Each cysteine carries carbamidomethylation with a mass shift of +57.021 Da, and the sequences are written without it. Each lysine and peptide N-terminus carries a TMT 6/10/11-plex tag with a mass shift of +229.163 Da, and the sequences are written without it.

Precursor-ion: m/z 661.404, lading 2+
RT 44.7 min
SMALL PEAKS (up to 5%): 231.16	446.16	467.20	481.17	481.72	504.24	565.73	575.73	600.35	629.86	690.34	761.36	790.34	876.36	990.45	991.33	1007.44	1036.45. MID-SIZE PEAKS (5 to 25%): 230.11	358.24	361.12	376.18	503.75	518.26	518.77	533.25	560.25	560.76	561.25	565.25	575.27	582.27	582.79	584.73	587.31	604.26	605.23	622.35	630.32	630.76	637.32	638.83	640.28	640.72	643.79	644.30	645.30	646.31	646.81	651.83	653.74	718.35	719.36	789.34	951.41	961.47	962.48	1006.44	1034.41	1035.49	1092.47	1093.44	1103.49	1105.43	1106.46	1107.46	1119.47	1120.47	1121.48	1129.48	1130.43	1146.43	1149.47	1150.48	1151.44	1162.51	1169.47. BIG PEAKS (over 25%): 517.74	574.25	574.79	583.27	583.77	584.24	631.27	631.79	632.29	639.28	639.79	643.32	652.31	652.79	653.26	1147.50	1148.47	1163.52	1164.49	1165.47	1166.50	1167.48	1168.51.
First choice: MKASGTLR (prob. 90%)
Modifications: only the fixed ones
Calculated monoisotopic mass: 1320.7953 Da
Share of listed intensity explained: 18%
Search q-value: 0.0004
Precursor neutral mass: 1320.793 Da
Assignments:
mz,ion
446.16,y(4)
533.25,y(5)
604.26,y(6)
961.47,y(7)
361.12,b(1)
718.35,b(2)
789.34,b(3)
1034.41,b(6)
1147.50,b(7)
587.31,y(6)-NH3
690.34,a(2)
652.79,p-H2O²⁺
653.26,p-NH3²⁺
605.23,y(6) M+1
719.36,b(2) M+1
790.34,b(3) M+1
962.48,y(7) M+1
1035.49,b(6) M+1
1148.47,b(7) M+1

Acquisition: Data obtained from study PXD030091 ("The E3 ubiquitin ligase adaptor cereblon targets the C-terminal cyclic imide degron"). Organisms in this study: Homo sapiens and Bos taurus. The study maps C-terminal cyclic imide post-translational modifications in proteins and tests whether the E3 ligase adaptor cereblon recognises them as degrons. Proteomes of tissues (red blood cells, bovine lens) and human cell lines were profiled by TMT-labelled quantitative proteomics to see how cereblon regulates these modifications globally. Protein digestion was performed with trypsin. Instrument: Orbitrap Fusion Lumos; fragmentation: CID. The fragment scans are low resolution (about ±0.5 m/z).